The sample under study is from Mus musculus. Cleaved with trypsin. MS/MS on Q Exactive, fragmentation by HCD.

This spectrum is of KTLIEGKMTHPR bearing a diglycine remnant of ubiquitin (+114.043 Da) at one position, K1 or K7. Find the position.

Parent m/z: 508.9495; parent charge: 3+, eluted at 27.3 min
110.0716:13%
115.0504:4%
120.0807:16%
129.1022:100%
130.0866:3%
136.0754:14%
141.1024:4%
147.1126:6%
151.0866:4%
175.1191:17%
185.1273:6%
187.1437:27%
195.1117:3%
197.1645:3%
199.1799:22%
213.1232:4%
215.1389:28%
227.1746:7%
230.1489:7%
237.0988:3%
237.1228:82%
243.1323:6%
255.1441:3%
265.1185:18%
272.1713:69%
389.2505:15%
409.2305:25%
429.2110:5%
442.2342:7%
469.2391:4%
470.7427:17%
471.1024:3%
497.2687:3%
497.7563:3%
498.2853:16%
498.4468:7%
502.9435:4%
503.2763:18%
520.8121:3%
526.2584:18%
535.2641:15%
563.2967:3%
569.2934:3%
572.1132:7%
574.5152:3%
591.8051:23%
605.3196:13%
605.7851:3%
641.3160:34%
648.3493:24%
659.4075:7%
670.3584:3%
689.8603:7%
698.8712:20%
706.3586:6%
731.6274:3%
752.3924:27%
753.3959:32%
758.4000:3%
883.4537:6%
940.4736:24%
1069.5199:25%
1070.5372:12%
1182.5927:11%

Ion evidence (y10^2+ at 648.3493, y7 at 940.4736 and y8 at 1069.5199) fits K7, not K1. The modification sits at K7, so the peptide is KTLIEGK(gg)MTHPR.

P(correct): 99%
Peak identities: 110.0716 = immonium H; 175.1191 = y1; 187.1437 = internal TL-CO; 199.1799 = internal LI-CO; 213.1232 = b2-NH3; 215.1389 = internal TL; 227.1746 = internal LI; 230.1489 = b2; 243.1323 = internal IE; 255.1441 = y2-NH3; 272.1713 = y2; 409.2305 = y3; 429.2110 = internal EGK(gg); 442.2342 = y6^2+; 470.7427 = y7^2+; 502.9435 = parent-H2O^3+; 503.2763 = parent-NH3^3+; 526.2584 = y8-H2O^2+; 535.2641 = y8^2+; 591.8051 = y9^2+; 641.3160 = y5; 648.3493 = y10^2+; 689.8603 = y11-H2O^2+; 698.8712 = y11^2+; 883.4537 = y6; 940.4736 = y7; 1069.5199 = y8; 1182.5927 = y9